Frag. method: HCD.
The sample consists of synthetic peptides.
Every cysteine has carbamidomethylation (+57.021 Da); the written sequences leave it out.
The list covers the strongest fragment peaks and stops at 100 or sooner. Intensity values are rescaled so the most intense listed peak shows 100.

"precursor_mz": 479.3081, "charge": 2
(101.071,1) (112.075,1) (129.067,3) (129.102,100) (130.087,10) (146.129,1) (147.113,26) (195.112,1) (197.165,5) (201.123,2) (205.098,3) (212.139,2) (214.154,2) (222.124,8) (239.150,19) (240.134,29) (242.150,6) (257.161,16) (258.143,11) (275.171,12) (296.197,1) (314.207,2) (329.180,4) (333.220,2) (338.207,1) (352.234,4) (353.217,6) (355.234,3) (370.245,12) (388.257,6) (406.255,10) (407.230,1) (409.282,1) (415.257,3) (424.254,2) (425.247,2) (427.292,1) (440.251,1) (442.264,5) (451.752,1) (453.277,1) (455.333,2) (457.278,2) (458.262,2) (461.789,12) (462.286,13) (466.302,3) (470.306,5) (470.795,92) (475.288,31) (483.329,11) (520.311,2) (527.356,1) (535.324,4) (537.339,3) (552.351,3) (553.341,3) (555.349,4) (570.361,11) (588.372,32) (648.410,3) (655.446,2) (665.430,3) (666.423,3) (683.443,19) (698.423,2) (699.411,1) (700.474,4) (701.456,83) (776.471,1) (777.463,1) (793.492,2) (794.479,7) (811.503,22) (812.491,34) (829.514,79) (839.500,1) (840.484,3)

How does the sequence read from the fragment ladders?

Precursor (2+) at m/z 479.3081: neutral mass 956.602 Da.

y series, C-terminal residue first, counted from water plus a proton (19.018):
y1 147.113: +128.095 = K
y2 275.171: +128.058 = Q
y3 388.257: +113.086 = L/I
y4 475.288: +87.031 = S
y5 588.372: +113.084 = L/I
y6 701.456: +113.084 = L/I
y7 829.514: +128.058 = Q
From the final y ion to the whole peptide (MH+): 128.09 = K

The b series goes from the N-terminus, and its starting value is a proton (1.007):
b2 257.161: +256.154 = maybe K + Q; order not shown
b3 370.245: +113.084 = L/I
b4 483.329: +113.084 = L/I
b5 570.361: +87.032 = S
b6 683.443: +113.082 = L/I
b7 811.503: +128.060 = Q
Last b ion to whole peptide (MH+, less water): 128.10 = K

The matched peptide is KQIISLQK, calculated mass 956.602 Da. The mass differences alone cannot distinguish L from I.

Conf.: very high
Interpreted peaks: 129.102 y1-H2O; 470.795 precursor-NH3²⁺; 701.456 y6; 829.514 y7; 812.491 y7-NH3; 588.372 y5; 475.288 y4; 240.134 b2-NH3; 147.113 y1; 811.503 b7; 239.150 b2-H2O; 683.443 b6; 257.161 b2; 275.171 y2; 370.245 b3; 258.143 y2-NH3; 483.329 b4; 570.361 b5; 406.255 b7²⁺; 130.087 y1-NH3; 794.479 b7-NH3; 353.217 b3-NH3; 242.150 int(QI); 388.257 y3; 442.264 int(QIIS); 470.306 precursor-H2O²⁺; 329.180 int(SLQ); 352.234 b3-H2O; 552.351 b5-H2O; 355.234 int(QII); 665.430 b6-H2O; 666.423 b6-NH3; 415.257 y7²⁺; 466.302 b4-NH3; 214.154 int(QI-CO); 457.278 y4-H2O; 655.446 a6; 455.333 a4; 793.492 b7-H2O; 201.123 int(IS); 333.220 b6-H2O²⁺; 314.207 int(IIS); 458.262 y4-NH3; 296.197 int(IIS-H2O); 101.071 imm. Q; 427.292 int(IISL)